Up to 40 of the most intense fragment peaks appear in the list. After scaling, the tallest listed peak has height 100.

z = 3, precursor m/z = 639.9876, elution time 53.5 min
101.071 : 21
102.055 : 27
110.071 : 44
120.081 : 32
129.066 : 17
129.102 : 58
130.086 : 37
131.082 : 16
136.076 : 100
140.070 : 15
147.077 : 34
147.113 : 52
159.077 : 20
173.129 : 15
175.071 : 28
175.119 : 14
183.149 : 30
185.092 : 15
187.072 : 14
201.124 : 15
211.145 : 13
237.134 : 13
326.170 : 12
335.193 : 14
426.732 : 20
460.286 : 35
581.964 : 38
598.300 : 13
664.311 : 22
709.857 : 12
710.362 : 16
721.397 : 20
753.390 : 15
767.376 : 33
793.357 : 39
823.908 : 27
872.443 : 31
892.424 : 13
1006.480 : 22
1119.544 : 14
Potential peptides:
* SSPLDNK[Carbamidomethyl]LNVEDVDSTK (0.70)
Precursor neutral mass: 1916.941 Da
What each peak is:
ion	m/z
y1	147.113
y3	335.193
y6	664.311
y7	793.357
y8	892.424
y9	1006.480
y10	1119.544
y12++	709.857
y13++	767.376
y14++	823.908
y15++	872.443
y15+++	581.964
b2	175.071
y1-H2O	129.102
y1-NH3	130.086
a2	147.077
int(PLD)	326.170
imm E	102.055
y12++ isotope	710.362

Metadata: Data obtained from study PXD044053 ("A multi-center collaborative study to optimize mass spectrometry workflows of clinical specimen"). The sample comes from Homo sapiens. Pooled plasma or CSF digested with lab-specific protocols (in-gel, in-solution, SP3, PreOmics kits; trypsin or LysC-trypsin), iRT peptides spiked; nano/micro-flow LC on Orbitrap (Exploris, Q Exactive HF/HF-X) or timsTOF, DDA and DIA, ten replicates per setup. Protease used: trypsin. Fragmentation type: HCD.